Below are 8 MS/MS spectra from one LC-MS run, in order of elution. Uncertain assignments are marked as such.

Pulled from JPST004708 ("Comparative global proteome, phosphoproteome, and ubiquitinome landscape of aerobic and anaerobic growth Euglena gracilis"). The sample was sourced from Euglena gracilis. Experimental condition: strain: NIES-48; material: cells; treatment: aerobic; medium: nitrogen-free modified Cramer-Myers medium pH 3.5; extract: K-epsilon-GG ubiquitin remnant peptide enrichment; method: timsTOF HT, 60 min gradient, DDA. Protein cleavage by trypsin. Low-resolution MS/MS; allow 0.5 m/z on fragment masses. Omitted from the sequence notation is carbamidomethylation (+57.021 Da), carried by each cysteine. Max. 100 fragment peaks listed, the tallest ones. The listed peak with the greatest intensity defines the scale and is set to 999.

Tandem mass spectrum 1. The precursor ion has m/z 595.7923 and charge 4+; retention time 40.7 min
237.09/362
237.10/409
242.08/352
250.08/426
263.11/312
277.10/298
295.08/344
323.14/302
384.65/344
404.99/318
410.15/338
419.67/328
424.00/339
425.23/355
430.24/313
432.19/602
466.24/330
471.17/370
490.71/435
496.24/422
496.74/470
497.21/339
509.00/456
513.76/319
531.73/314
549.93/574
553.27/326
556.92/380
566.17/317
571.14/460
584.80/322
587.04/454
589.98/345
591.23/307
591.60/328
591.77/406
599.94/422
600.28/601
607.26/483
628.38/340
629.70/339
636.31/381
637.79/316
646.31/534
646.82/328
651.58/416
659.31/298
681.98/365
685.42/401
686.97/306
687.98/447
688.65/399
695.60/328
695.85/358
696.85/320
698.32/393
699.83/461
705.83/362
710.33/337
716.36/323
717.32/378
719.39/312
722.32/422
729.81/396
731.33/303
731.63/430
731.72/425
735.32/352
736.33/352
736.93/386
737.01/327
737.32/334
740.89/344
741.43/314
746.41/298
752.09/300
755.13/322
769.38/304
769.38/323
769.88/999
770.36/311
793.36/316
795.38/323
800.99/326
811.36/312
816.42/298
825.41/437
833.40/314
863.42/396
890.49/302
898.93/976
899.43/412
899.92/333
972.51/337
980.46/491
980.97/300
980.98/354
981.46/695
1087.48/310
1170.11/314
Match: GVYTYMQFVWNKKQSDVMR (prob. 0.99)
Elemental formula: C108H162N28O29S2
Mass error: -4.3 ppm
Backbone bonds with an ion: 10 of 18
Fragment annotation: 553.27 = y9^2; 607.26 = y5; 646.31 = y10^2; 659.31 = b16^3; 735.32 = y6; 769.38 = y12^2; 833.40 = y13^2; 863.42 = y7; 898.93 = y14^2; 980.46 = y15^2

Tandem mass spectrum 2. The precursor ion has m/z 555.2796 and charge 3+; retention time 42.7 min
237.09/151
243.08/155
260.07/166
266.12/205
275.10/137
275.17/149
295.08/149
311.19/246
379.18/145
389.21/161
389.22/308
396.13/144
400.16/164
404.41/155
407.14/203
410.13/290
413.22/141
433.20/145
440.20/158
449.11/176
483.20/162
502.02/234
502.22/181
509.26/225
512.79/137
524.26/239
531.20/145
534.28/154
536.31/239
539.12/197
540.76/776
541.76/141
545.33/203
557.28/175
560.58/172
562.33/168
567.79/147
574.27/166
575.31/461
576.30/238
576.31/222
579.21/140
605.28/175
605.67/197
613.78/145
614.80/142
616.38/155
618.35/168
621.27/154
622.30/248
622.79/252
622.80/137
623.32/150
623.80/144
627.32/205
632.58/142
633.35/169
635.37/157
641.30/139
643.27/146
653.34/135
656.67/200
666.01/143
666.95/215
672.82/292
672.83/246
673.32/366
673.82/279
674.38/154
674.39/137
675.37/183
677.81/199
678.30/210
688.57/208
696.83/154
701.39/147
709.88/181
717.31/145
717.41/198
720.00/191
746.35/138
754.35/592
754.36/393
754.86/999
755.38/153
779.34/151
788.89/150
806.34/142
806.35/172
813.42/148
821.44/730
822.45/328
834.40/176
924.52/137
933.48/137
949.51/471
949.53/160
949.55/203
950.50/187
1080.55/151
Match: GVYTYMQFVWNKK (prob. 0.90)
Elemental formula: C80H114N18O19S
Mass error: -3.5 ppm
Backbone bonds with an ion: 9 of 12
Fragment annotation: 275.17 = y2; 389.22 = y3; 540.76 = y8^2; 545.33 = b9^2; 575.31 = y4; 622.30 = y9^2; 673.32 = y10^2; 754.86 = y11^2; 821.44 = y6; 822.45 = y6+i; 949.51 = y7; 1080.55 = y8

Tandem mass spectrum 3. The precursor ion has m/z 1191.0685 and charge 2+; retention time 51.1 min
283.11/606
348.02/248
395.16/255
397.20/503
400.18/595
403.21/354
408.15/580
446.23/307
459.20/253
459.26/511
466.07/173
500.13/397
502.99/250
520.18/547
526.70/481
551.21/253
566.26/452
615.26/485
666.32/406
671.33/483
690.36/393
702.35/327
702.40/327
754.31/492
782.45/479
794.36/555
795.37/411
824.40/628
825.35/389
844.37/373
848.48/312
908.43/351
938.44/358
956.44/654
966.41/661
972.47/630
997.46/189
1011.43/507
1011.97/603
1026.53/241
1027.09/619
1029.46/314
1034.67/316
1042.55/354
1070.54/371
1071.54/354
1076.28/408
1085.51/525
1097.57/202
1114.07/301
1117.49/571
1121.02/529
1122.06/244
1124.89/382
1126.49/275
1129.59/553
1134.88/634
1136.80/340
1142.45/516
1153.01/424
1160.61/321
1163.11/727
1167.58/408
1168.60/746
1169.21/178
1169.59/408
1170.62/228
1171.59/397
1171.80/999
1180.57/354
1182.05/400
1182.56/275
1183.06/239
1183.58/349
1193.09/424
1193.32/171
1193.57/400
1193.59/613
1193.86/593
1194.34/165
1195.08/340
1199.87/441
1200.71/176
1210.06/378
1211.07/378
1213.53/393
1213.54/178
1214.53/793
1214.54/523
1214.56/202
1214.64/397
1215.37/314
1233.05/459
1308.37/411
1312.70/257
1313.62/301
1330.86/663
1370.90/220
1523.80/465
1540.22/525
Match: AAAQGNGCILLVSMSNPMYDIR (prob. 0.90)
Elemental formula: C100H165N29O32S3
Mass error: -4.7 ppm
Backbone bonds with an ion: 8 of 21
Fragment annotation: 403.21 = y3; 566.26 = y4; 794.36 = y6; 908.43 = y7; 938.44 = b10-H2O; 956.44 = b10; 1126.49 = y9; 1168.60 = b12; 1182.05 = prec-H2O^2; 1213.53 = y10; 1312.70 = y11

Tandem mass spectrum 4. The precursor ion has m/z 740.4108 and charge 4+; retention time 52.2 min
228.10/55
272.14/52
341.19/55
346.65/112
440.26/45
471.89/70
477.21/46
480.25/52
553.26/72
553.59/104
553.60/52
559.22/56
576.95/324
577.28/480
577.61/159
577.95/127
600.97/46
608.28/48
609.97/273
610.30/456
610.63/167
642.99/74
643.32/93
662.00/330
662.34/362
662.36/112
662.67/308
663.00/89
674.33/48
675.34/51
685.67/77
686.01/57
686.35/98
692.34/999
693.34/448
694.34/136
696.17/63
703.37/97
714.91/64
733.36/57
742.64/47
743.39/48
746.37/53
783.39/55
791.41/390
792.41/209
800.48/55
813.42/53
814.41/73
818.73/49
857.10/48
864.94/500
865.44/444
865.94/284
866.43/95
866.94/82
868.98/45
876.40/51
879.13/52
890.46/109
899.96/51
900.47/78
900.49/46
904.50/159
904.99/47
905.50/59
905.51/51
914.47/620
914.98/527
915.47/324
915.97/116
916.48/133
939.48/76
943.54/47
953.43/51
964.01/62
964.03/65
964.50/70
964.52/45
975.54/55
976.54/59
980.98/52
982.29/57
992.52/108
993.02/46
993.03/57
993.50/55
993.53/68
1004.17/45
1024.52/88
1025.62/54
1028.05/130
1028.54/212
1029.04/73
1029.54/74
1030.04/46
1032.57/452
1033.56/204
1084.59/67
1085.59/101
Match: M[+15.9949]RIAEVYHGRLAMLAVVGALVPDYLGK (prob. 0.55); or MRIAEVYHGRLAM[+15.9949]LAVVGALVPDYLGK (prob. 0.40)
The site of the modification is ambiguous.
Fragment annotation for the leading candidate: 346.65 = y6^2; 480.25 = y4; 553.59 = b14^3; 576.95 = b15^3; 610.30 = b16^3; 662.34 = b18^3; 692.34 = y6; 693.34 = y6+i; 791.41 = y7; 792.41 = y7+i; 864.94 = b15^2; 904.50 = y8; 914.47 = b16^2; 943.54 = y18^2; 975.54 = y9; 992.52 = b18^2; 1028.54 = b19^2; 1032.57 = y10; 1033.56 = y10+i

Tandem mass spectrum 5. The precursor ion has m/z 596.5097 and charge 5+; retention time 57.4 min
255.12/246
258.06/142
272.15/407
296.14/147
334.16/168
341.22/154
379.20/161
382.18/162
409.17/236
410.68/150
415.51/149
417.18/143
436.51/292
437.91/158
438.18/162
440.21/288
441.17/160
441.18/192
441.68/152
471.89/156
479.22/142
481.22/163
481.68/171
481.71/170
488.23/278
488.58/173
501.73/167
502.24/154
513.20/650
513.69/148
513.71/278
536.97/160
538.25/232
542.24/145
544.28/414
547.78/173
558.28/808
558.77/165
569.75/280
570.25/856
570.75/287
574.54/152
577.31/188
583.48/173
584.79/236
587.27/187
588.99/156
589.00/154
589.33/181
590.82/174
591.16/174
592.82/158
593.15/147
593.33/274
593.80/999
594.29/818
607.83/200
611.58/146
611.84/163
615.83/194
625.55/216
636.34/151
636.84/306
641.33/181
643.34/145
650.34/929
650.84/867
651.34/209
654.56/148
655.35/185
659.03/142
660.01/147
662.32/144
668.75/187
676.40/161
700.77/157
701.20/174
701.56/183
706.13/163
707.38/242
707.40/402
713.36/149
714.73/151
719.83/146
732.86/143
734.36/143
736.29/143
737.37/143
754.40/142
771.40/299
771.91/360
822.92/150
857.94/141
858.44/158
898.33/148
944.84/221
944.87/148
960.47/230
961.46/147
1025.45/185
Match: KVFSAHFGQLAIIEIWLSGM[+15.9949]FFHGAR (prob. 0.99)
Elemental formula: C142H208N36O33S
Mass error: -10.2 ppm
Backbone bonds with an ion: 9 of 25
Fragment annotation: 440.21 = y4; 513.20 = y9^2; 558.28 = b10^2; 570.25 = y5-NH3 or y10^2; 587.27 = y5; 593.80 = b11^2; 650.34 = b12^2; 707.40 = b13^2; 734.36 = y6; 771.91 = b14^2; 1025.45 = y9

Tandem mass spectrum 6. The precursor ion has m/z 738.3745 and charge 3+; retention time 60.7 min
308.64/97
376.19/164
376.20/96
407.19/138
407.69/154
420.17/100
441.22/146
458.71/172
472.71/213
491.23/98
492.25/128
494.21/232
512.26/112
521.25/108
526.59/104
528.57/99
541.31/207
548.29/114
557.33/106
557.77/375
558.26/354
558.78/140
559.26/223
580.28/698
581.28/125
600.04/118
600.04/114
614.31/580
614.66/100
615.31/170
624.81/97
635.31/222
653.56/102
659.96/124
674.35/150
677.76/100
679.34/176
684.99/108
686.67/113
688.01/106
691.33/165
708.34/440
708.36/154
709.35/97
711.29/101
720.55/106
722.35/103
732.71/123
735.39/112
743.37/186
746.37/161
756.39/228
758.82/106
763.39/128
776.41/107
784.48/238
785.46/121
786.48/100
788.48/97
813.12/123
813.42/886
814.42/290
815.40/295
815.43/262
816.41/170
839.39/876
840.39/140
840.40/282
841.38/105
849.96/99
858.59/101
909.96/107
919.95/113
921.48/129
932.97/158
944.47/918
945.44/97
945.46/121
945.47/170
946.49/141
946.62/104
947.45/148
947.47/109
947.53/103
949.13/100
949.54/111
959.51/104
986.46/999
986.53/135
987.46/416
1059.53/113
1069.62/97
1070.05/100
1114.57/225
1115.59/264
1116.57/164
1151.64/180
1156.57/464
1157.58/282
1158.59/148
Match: NGRLAMLGMLGLFMQGFATGK (prob. 0.90)
Elemental formula: C98H161N27O25S3
Mass error: -13.6 ppm
Backbone bonds with an ion: 12 of 20
Fragment annotation: 376.19 = y4; 407.19 = b8^2; 441.22 = b4; 472.71 = b9^2; 512.26 = b5; 557.77 = b11^2; 580.28 = y6; 581.28 = y6+i; 614.31 = b12^2; 635.31 = y12^2; 688.01 = b13^2; 691.33 = y7-NH3; 708.34 = y7; 756.39 = b7; 813.42 = b8; 814.42 = b8+i; 839.39 = y8; 840.39 = y8+i; 944.47 = b9; 945.44 = b9+i; 986.46 = y9; 1114.57 = b11; 1156.57 = y11; 1157.58 = y11+i

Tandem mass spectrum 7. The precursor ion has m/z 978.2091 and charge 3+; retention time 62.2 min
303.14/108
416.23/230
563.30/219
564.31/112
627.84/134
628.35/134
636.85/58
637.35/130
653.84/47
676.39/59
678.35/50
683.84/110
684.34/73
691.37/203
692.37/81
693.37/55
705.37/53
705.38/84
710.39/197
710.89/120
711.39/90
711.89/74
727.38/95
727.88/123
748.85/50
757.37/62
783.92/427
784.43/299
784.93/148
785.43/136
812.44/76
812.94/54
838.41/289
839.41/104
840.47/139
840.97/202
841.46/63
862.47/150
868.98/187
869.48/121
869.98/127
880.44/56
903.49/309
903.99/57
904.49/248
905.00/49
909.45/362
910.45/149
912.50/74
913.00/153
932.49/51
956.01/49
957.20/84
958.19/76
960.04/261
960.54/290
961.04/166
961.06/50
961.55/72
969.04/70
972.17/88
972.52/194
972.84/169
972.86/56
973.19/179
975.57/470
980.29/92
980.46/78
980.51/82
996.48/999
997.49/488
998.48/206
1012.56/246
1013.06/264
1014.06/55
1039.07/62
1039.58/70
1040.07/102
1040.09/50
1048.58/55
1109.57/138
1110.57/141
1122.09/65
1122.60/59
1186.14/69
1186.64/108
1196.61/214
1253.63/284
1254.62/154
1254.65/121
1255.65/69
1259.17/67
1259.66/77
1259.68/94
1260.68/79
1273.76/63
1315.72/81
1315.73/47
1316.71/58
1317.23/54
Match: WLAVHALAIPTVFFLGSISAM[+15.9949]QFIQR (prob. 0.99)
Elemental formula: C140H214N34O33S
Mass error: +7.5 ppm
Backbone bonds with an ion: 18 of 25
Fragment annotation: 303.14 = y2; 416.23 = y3; 563.30 = y4; 636.85 = b12^2; 678.35 = b6; 683.84 = y12^2; 691.37 = y5; 692.37 = y5+i; 710.39 = b13^2; 757.37 = y13^2; 783.92 = b14^2; 838.41 = y6; 839.41 = y6+i; 840.97 = b15^2; 862.47 = b8; 868.98 = b16^2; 880.44 = y15^2; 903.49 = b17-H2O^2; 909.45 = y7; 910.45 = y7+i; 913.00 = b17^2; 960.04 = b18-H2O^2; 969.04 = b18^2; 972.52 = prec-H2O^3; 975.57 = b9; 996.48 = y8; 997.49 = y8+i; 1013.06 = b19^2; 1039.07 = b20-H2O^2; 1109.57 = y9; 1196.61 = y10; 1253.63 = y11; 1254.62 = y11+i; 1259.17 = b23^2; 1315.72 = b24^2; 1317.23 = y24^2

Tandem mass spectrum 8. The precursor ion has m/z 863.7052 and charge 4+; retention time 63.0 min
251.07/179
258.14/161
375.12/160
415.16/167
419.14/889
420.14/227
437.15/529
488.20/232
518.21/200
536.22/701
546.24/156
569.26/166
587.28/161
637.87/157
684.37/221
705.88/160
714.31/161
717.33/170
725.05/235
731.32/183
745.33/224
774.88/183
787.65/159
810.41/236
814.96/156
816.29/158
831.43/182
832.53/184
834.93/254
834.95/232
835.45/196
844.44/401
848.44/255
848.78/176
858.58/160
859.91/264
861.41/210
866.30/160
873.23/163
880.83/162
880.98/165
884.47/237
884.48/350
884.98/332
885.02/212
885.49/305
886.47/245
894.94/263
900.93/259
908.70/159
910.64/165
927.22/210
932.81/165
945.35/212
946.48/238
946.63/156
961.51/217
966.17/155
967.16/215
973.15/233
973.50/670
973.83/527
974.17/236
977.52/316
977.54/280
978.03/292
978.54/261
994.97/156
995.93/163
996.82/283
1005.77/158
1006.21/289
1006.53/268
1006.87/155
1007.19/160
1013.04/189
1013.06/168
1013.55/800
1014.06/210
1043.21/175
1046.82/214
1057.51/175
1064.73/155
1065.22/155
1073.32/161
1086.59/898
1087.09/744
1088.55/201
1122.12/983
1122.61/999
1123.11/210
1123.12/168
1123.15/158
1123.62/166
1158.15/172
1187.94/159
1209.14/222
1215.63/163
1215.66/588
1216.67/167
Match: YSWVSTADLWAFASVVATEVSGGPKIPFRPGR (prob. 0.90)
Elemental formula: C161H239N41O44
Mass error: +5.6 ppm
Backbone bonds with an ion: 11 of 31
Fragment annotation: 251.07 = b2; 419.14 = b3-H2O; 420.14 = b3-H2O+i; 437.15 = b3; 518.21 = b4-H2O; 536.22 = b4; 834.93 = y16^2; 884.48 = y17^2; 977.52 = y19^2; 1013.55 = y20^2; 1043.21 = b19^2; 1086.59 = y21^2; 1122.61 = y22^2; 1215.66 = y23^2